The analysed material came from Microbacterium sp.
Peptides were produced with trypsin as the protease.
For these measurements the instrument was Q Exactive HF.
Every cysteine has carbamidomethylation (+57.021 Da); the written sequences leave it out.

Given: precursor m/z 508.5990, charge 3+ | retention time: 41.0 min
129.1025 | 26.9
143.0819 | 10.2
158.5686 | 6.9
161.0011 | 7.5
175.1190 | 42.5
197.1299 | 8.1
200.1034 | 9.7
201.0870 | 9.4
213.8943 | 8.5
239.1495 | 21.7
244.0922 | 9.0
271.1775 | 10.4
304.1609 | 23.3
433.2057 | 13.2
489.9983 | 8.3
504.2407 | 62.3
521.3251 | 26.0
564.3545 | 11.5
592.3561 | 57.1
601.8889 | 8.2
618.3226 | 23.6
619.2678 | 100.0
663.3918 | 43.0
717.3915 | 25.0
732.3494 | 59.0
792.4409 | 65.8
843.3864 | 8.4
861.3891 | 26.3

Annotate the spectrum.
{"175.1190": "y1", "304.1609": "y2", "433.2057": "y3", "504.2407": "y4", "619.2678": "y5", "732.3494": "y6", "861.3891": "y7", "521.3251": "b5", "592.3561": "b6", "663.3918": "b7", "792.4409": "b8", "843.3864": "y7-18", "239.1495": "b2-17", "143.0819": "int(AA)", "201.0870": "int(AE)"}

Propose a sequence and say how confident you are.
VRPPAAAELDAEER (confidence 99%)

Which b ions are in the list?
b5, b6, b7 and b8.

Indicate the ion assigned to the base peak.
The ion observed at m/z 619.2678 is y5. It represents the last 5 residues (DAEER), charge 1+.

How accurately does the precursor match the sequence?
The error is +0.8 ppm, given a calculated m/z of 508.5986.